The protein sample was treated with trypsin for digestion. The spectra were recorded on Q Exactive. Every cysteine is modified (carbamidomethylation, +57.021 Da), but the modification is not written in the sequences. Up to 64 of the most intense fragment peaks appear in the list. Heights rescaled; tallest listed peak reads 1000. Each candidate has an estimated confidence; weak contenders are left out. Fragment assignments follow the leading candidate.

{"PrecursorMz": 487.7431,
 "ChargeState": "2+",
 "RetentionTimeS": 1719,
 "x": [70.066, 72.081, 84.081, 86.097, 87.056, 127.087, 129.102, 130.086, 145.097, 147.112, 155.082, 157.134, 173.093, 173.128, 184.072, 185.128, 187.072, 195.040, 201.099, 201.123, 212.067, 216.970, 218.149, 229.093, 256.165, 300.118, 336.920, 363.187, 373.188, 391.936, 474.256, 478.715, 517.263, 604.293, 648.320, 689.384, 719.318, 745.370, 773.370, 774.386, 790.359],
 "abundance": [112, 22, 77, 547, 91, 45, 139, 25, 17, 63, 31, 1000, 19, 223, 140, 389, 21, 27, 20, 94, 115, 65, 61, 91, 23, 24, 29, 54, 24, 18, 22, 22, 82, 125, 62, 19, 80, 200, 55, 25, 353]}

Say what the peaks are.
147.11 y1 +K, 218.15 y2 +A, 517.26 y5 +PSD, 604.29 y6 +S, 719.32 y7 +D, 790.36 y8 +A, 185.13 b2 +AI, 256.17 b3 +A, 129.10 y1-H2O, 130.09 y1-NH3, 201.12 y2-NH3, 157.13 a2, 187.07 int. AD, 300.12 int. DSP, 70.07 imm P, 84.08 imm K-NH3, 86.10 imm L/I

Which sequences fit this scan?
AIADSPSDAK (fairly confident)

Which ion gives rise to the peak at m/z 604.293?
The ion at m/z 604.293 is y6, corresponding to the last 6 residues (SPSDAK), charge 1+.

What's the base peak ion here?
mz=157.134; ion=a2; description=the first 2 residues (AI), charge 1+, minus CO

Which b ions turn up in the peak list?
b2 and b3.

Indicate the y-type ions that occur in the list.
y1, y2, y5, y6, y7 and y8.